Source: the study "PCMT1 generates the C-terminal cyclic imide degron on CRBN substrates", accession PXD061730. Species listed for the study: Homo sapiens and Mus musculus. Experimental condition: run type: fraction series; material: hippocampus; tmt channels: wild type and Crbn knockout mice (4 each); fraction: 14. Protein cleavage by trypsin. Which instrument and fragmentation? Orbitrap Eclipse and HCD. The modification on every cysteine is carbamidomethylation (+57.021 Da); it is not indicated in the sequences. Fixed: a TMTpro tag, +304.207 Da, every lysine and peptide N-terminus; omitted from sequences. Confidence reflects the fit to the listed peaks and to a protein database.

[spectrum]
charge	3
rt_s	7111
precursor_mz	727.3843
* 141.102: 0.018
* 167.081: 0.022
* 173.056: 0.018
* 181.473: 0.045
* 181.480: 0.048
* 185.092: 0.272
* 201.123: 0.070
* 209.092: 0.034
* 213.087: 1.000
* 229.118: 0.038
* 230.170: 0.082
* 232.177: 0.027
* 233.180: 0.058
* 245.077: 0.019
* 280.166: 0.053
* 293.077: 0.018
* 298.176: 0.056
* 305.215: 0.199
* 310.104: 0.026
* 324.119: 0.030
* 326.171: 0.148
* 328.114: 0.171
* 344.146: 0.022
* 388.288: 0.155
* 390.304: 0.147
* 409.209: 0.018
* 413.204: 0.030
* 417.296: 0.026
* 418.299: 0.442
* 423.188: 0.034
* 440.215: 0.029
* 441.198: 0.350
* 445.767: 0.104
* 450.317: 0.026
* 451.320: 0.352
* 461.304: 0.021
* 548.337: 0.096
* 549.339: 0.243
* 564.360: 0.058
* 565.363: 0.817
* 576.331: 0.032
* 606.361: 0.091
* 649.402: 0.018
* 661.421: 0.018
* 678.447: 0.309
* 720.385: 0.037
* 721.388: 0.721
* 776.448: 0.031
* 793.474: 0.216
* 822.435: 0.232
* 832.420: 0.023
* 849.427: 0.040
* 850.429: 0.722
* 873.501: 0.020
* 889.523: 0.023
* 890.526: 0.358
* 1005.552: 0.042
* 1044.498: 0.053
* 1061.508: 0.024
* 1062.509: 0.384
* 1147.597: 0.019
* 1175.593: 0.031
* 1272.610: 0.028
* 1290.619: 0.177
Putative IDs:
  LMGDEPDLDPDINK	high
Molecular formula: C82[13C]14H156N18[15N]4O32S
Calculated mass: 2179.1328 Da
Matched intensity: 88%
Cleavages seen: 12 of 13
Order not shown by the fragments: P6-D7
What each peak is:
| m/z | ion |
|---|---|
| 173.056 | int. GD |
| 185.092 | int. PD-CO |
| 201.123 | int. DL-CO |
| 213.087 | int. PD |
| 229.118 | int. DL |
| 245.077 | int. DE |
| 305.215 | cleaved tag |
| 326.171 | int. PDL |
| 328.114 | int. DPD |
| 344.146 | int. DLD |
| 390.304 | a1 |
| 418.299 | b1 |
| 440.215 | int. PDIN |
| 441.198 | int. PDLD |
| 445.767 | y5 2+ |
| 451.320 | y1 |
| 548.337 | y2-NH3 |
| 549.339 | b2 |
| 565.363 | y2 |
| 606.361 | b3 |
| 661.421 | y3-NH3 |
| 678.447 | y3 |
| 721.388 | b4 |
| 776.448 | y4-NH3 |
| 793.474 | y4 |
| 822.435 | a5 |
| 832.420 | b5-H2O |
| 850.429 | b5 |
| 873.501 | y5-NH3 |
| 890.526 | y5 |
| 1005.552 | y6 |
| 1044.498 | b7-H2O |
| 1062.509 | b7 |
| 1147.597 | a8 |
| 1175.593 | b8 |
| 1272.610 | b9-H2O |
| 1290.619 | b9 |